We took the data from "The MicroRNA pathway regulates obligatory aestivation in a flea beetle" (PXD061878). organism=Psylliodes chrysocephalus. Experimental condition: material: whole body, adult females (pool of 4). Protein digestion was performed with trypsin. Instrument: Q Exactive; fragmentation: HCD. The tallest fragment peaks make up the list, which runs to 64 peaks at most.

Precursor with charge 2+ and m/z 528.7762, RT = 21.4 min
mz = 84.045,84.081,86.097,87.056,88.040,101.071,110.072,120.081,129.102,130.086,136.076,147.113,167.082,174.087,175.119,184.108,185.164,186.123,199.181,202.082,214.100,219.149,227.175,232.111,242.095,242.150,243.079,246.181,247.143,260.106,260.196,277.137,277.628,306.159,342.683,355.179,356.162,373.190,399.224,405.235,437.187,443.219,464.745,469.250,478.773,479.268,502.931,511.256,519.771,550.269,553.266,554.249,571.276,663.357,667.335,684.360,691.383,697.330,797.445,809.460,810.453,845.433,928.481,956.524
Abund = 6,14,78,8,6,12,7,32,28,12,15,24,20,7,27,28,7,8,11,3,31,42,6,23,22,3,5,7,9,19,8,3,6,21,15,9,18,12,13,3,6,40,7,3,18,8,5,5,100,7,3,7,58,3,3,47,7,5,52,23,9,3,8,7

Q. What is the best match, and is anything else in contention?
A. QMLLQHMR
How sure: 0.99
Other contenders: none

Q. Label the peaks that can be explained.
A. y1 = 175.12 | y2 = 306.16 | y3 = 443.22 | y4 = 571.28 | y5 = 684.36 | y5²⁺ = 342.68 | y6 = 797.45 | y6²⁺ = 399.22 | y7 = 928.48 | y7²⁺ = 464.75 | b2 = 260.11 | b3 = 373.19 | y4-H2O = 553.27 | y4-NH3 = 554.25 | y4-NH3²⁺ = 277.63 | y5-NH3 = 667.34 | b2-H2O = 242.10 | b2-NH3 = 243.08 | b3-H2O = 355.18 | b3-NH3 = 356.16 | b4-NH3 = 469.25 | a1 = 101.07 | a2 = 232.11 | precursor-H2O²⁺ = 519.77 | internal LL-CO = 199.18 | internal LL = 227.18 | internal LQ = 242.15 | imm Q-NH3 = 84.05 | imm L/I = 86.10 | imm H = 110.07

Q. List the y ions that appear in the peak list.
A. y1, y2, y3, y4, y5, y6 and y7.

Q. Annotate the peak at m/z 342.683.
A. The ion y5²⁺ gives the peak at m/z 342.683; it corresponds to the last 5 residues (LQHMR), charge 2+.